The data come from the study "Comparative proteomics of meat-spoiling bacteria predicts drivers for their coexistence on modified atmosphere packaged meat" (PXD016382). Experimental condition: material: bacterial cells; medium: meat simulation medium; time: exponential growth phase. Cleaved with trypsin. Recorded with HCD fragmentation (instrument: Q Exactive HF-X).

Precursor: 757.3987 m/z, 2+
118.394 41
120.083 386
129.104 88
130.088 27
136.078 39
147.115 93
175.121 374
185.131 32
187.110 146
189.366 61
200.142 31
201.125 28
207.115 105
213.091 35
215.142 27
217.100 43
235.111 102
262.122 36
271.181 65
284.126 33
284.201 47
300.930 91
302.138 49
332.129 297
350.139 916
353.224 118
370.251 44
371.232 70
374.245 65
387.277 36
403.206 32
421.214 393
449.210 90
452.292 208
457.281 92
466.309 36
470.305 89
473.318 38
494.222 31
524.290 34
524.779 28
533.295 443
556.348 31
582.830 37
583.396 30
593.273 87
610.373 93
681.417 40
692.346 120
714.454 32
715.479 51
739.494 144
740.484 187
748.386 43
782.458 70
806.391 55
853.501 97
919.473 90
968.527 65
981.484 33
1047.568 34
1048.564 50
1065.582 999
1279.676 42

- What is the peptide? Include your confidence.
  FSDVPDATAHVNLK, probability 99%

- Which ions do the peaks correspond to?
  y1 at 147.12 | y3 at 374.25 | y4 at 473.32 | y5 at 610.37 | y6 at 681.42 | y7 at 782.46 | y8 at 853.50 | y9 at 968.53 | y10 at 1065.58 | y10²⁺ at 533.30 | y11²⁺ at 582.83 | y12 at 1279.68 | b2 at 235.11 | b3 at 350.14 | b4 at 449.21 | y1-H2O at 129.10 | y1-NH3 at 130.09 | y10-H2O at 1047.57 | y10-NH3 at 1048.56 | y10-H2O²⁺ at 524.29 | y10-NH3²⁺ at 524.78 | b2-H2O at 217.10 | b3-H2O at 332.13 | a2 at 207.12 | a4 at 421.21 | prec-H2O²⁺ at 748.39 | internal-PD at 213.09 | internal-PDA at 284.13 | internal-SDV at 302.14 | internal-PDATAH at 593.27 | imm(F) at 120.08

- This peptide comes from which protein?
  Ribosome hibernation promoting factor (raiA, A0AAW9K517, Carnobacterium maltaromaticum), residues 32 to 45.

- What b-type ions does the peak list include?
  b2, b3 and b4.